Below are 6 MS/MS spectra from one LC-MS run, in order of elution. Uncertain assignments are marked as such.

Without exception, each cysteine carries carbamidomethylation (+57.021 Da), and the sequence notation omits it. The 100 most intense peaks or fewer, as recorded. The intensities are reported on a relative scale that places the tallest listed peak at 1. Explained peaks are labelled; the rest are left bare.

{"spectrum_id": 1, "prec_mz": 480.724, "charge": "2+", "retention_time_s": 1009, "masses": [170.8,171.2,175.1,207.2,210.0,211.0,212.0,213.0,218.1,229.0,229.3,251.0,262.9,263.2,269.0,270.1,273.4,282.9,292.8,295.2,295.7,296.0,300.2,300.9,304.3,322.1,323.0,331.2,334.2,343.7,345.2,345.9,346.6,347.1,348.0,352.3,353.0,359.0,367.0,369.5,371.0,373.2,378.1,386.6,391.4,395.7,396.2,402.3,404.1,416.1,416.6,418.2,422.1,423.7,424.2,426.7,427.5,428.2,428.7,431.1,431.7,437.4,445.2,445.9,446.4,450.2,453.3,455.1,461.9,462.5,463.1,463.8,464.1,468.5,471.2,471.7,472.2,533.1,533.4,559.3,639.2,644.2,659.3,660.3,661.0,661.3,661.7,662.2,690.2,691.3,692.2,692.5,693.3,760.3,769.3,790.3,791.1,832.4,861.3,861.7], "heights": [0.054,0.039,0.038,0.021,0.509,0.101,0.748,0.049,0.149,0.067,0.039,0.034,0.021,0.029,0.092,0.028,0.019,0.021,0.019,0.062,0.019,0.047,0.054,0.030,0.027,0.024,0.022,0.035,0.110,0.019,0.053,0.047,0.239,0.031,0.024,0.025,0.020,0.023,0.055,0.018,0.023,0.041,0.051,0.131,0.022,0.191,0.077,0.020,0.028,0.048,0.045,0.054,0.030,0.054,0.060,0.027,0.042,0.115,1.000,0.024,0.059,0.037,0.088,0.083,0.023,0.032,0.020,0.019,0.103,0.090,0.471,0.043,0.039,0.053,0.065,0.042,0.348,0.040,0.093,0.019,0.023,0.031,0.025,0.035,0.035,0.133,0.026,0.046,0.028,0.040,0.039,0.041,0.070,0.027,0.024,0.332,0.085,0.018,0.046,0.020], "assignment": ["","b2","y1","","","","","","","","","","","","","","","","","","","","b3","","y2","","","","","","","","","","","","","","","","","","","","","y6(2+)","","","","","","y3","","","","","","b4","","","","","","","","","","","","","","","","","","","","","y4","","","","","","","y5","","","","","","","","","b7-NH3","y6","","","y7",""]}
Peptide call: VAEQDNER
Chance of being right: 0.95
Competing matches: nothing close
PTMs: none
Formula: C37H61N13O17
Theoretical neutral mass: 959.4308 Da
Bond coverage: 7 of 7

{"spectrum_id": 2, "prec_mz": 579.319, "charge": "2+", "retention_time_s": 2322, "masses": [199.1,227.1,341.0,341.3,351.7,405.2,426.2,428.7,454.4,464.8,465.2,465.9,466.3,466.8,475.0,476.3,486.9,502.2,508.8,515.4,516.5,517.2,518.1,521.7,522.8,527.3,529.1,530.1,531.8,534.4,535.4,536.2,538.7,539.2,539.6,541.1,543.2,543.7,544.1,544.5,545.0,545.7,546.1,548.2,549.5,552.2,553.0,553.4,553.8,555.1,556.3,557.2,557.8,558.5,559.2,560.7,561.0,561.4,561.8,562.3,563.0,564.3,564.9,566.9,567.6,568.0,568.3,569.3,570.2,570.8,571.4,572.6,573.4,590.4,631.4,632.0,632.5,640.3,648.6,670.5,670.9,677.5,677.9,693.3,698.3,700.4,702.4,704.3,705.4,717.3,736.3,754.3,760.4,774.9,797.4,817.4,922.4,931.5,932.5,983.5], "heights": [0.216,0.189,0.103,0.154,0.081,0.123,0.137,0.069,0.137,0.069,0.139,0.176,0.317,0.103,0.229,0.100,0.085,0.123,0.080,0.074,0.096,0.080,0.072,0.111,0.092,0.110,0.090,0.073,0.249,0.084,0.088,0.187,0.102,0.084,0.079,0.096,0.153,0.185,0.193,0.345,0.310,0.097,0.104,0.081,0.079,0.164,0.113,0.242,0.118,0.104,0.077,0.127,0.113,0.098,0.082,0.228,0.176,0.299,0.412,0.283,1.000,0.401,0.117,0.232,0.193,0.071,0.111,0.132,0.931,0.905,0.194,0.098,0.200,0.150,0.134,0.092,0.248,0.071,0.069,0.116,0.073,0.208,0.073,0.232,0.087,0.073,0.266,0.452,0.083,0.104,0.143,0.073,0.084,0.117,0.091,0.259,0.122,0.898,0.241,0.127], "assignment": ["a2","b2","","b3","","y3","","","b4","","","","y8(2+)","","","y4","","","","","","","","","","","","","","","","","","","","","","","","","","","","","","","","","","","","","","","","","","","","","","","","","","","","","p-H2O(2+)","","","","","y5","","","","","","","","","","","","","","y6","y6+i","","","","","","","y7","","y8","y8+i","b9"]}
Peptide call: LINLNNATER
Chance of being right: 0.98
Competing matches: nothing close
PTMs: none
Formula: C48H84N16O17
Theoretical neutral mass: 1156.6200 Da
Bond coverage: 7 of 9

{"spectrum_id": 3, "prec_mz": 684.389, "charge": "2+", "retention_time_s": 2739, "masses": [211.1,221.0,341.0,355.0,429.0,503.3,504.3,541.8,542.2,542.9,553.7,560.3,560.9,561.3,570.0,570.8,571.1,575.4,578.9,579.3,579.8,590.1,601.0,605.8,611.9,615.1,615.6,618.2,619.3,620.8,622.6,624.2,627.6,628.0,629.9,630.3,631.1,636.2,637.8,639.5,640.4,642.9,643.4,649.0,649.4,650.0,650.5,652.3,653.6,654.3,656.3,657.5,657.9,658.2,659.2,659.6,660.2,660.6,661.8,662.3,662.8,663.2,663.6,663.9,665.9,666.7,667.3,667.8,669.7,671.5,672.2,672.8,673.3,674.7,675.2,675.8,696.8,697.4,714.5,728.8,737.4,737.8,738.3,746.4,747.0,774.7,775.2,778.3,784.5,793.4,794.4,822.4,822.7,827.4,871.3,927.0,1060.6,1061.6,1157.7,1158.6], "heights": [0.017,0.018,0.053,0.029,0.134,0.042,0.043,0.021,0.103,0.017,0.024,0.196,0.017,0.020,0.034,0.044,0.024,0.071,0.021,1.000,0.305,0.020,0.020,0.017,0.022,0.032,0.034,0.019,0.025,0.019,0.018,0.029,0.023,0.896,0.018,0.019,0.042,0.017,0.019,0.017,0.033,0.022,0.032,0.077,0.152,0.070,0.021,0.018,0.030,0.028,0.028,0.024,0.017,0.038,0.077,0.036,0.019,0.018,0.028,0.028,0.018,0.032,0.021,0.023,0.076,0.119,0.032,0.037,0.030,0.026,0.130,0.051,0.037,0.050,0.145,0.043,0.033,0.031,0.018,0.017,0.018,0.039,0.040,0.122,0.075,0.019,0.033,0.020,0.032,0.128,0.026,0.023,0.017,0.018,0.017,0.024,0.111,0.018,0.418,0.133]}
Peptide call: unassigned

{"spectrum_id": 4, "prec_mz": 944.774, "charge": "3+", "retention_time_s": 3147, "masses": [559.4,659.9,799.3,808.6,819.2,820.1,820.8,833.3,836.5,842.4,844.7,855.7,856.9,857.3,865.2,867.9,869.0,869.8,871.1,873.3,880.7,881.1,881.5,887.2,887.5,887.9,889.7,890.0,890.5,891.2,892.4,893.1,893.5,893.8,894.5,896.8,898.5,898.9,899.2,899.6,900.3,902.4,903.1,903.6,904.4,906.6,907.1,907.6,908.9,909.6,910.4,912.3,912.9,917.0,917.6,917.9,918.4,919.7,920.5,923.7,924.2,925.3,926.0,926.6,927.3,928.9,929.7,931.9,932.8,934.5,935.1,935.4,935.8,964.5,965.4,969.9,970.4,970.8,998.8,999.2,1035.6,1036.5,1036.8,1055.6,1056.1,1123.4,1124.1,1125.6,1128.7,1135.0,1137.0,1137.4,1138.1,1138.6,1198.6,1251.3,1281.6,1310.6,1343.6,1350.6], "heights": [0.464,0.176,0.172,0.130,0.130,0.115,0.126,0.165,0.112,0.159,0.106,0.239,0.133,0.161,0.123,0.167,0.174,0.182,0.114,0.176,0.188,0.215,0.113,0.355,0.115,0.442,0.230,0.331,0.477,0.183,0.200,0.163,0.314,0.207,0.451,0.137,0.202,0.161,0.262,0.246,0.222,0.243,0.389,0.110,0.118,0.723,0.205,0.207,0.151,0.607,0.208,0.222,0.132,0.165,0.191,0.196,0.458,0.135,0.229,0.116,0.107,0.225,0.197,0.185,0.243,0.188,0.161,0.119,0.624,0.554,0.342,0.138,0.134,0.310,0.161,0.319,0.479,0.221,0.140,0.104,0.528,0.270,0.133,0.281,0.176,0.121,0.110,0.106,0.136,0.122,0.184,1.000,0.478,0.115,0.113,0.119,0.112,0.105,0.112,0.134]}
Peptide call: unassigned

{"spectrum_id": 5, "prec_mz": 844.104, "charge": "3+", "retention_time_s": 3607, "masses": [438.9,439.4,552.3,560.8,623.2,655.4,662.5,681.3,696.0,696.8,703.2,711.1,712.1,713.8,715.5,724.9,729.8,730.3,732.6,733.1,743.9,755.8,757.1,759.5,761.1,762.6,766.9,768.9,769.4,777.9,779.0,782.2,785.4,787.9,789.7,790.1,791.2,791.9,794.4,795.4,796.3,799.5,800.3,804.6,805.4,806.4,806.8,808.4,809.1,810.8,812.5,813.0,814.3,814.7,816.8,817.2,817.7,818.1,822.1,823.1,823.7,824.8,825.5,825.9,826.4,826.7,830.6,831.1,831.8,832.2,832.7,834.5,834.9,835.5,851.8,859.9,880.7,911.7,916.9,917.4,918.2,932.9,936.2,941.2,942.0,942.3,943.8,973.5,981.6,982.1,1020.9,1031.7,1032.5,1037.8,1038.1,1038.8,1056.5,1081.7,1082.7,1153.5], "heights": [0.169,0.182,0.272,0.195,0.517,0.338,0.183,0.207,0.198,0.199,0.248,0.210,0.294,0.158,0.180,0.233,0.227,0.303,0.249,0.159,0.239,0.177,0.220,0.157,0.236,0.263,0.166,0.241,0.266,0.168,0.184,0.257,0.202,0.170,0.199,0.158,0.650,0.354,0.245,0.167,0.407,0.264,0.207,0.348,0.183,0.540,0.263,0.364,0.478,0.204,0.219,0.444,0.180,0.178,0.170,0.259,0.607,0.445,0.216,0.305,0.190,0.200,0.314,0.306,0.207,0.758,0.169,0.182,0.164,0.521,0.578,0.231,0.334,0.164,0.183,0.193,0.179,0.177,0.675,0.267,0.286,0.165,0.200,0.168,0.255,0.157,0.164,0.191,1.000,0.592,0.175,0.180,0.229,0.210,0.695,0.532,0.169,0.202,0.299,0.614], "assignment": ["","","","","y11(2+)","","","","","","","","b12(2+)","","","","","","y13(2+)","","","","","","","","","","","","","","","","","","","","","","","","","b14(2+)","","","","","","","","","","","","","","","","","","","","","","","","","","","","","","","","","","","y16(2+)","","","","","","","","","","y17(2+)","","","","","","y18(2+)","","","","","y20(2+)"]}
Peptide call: QPTELELQQAFHQGQYIASITK
Chance of being right: 0.90
Competing matches: nothing close
PTMs: none
Formula: C113H176N30O36
Theoretical neutral mass: 2529.2864 Da
Bond coverage: 8 of 21

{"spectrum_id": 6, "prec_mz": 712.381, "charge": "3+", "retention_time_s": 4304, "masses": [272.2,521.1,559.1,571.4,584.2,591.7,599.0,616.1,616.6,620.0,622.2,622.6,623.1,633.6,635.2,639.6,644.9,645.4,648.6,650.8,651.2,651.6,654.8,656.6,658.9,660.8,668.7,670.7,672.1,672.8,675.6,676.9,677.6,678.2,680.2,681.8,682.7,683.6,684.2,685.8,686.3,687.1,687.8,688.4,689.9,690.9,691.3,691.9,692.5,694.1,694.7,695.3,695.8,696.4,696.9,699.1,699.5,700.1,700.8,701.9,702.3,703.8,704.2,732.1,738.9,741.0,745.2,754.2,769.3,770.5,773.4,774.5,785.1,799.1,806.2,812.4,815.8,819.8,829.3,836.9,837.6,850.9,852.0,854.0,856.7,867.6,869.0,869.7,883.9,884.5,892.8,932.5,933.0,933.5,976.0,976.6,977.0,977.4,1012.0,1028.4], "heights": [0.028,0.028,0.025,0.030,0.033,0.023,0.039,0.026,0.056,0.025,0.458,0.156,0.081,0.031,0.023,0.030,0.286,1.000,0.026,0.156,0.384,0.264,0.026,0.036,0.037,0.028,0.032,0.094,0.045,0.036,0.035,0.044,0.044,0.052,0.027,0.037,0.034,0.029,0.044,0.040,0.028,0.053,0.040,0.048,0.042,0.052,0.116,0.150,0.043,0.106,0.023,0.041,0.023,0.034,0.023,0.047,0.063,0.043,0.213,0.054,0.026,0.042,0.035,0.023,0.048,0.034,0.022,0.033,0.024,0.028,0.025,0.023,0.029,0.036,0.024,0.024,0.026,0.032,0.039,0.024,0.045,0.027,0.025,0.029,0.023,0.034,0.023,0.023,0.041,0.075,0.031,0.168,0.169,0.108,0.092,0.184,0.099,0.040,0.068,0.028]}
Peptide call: unassigned

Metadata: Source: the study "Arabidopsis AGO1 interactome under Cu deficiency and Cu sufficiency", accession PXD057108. Organism: Arabidopsis thaliana. Conditions of this sample: strain: Col-0; material: seedlings; time: 12 days growth; extract: Strep-Tactin affinity purification of TST-AGO1 complexes. Cleaved with trypsin. Setup: Orbitrap Fusion, CID. Fragment masses are of low resolution, good to about 0.5 m/z.